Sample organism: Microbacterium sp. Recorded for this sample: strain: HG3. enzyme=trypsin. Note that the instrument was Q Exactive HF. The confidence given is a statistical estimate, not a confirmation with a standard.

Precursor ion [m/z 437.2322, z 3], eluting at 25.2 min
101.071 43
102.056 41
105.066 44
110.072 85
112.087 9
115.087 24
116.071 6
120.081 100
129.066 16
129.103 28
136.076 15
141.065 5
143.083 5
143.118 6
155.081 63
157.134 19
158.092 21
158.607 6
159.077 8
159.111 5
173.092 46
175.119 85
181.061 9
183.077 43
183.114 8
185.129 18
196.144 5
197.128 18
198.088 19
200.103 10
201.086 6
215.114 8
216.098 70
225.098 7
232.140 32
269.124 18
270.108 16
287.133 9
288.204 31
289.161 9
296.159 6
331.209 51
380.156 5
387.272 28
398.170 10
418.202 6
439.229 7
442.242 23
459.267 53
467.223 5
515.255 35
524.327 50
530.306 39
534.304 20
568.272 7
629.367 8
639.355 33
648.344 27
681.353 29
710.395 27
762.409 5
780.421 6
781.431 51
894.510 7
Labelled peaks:
  175.12 y1
  288.20 y2
  387.27 y3
  524.33 y4
  639.36 y5
  710.40 y6
  781.43 y7
  894.51 y8
  201.09 b2
  158.09 y1-NH3
  183.08 b2-H2O
  270.11 b3-H2O
  398.17 b4-H2O
  102.06 a1
  173.09 a2
  269.12 ASQ-H2O internal
  287.13 ASQ internal
  101.07 immonium Q
  110.07 immonium H
  112.09 immonium R-NH3
Top hit: EASQIAADHVLR
Assignment confidence: high
Other contenders: n/a
Chemical formula: C55H92N18O19
Explained intensity: 42%
Bonds covered: 9 of 11
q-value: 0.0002
Order not fixed by the main ion series: E1-A2, S3-Q4